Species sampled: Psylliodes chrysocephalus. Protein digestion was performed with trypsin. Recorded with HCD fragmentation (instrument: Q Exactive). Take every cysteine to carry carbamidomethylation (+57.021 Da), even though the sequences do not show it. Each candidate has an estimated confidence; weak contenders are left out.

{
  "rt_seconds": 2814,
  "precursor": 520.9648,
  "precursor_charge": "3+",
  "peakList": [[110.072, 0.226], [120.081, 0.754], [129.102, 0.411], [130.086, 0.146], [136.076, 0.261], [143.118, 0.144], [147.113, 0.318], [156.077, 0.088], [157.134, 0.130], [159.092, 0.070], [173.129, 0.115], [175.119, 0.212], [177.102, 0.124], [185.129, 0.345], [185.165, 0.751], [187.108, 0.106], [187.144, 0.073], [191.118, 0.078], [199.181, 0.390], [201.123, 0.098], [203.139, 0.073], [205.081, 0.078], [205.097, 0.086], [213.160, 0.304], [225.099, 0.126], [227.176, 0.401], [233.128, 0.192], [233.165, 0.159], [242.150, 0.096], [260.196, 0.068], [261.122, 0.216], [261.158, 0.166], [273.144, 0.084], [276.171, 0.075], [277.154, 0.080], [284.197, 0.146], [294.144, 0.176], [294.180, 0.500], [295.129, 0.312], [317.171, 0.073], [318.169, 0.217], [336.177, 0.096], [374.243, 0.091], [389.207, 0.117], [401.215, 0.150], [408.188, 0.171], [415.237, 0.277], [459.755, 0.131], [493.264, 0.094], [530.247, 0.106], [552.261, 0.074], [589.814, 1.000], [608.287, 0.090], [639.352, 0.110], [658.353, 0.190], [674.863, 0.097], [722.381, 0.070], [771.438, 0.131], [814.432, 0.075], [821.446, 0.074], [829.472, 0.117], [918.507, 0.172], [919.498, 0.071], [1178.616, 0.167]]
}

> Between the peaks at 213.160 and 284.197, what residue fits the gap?
The residue matching the gap of 71.037 is alanine (A), residue mass 71.037.

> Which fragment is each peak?
120.081 → immonium F
136.076 → immonium Y
175.119 → y1
185.165 → a2
213.160 → b2
284.197 → b3
401.215 → y3
459.755 → y7 2+
589.814 → y9 2+
639.352 → y10 2+
658.353 → y5
674.863 → y11 2+
771.438 → y6
918.507 → y7
1178.616 → y9

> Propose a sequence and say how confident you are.
1) VLAVPYFIKEPER - 99%